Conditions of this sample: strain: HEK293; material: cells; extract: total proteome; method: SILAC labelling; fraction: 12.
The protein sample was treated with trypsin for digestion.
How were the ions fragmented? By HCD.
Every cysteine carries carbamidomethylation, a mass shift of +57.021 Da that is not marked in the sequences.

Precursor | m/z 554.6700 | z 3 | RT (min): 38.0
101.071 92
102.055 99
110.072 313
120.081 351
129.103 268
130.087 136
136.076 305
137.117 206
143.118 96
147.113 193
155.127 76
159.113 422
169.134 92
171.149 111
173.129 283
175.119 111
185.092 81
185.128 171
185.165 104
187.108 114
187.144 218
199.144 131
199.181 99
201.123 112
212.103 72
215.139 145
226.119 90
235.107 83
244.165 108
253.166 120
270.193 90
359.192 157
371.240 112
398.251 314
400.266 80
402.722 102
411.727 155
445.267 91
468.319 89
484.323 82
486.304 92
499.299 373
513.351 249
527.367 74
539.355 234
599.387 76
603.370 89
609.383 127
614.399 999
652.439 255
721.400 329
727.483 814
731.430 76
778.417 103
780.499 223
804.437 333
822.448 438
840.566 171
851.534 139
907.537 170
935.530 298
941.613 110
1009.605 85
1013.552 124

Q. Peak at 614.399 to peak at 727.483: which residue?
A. Delta = 113.084; match: leucine or isoleucine (L/I) (residue mass 113.084).

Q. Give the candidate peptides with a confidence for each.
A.
1. LRQPPETLLTLRPK, highly likely

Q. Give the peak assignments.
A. imm. Q 101.071, imm. E 102.055, y1-H2O 129.103, y1-NH3 130.087, y1 147.113, internal-TL-CO 187.144, internal-TL 215.139, internal-QP 226.119, y2 244.165, b2-NH3 253.166, b2 270.193, internal-TLR 371.240, b3 398.251, y3 400.266, b7-H2O^2 402.722, b7^2 411.727, internal-LTLR 484.323, y4 513.351, y5 614.399, b6 721.400, y6 727.483, b7-H2O 804.437, b7 822.448, y7 840.566, a8 907.537, b8 935.530, y8 941.613

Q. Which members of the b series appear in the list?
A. b2, b3, b6, b7 and b8.

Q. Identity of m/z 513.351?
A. m/z 513.351 = y4; the last 4 residues (LRPK), charge 1+.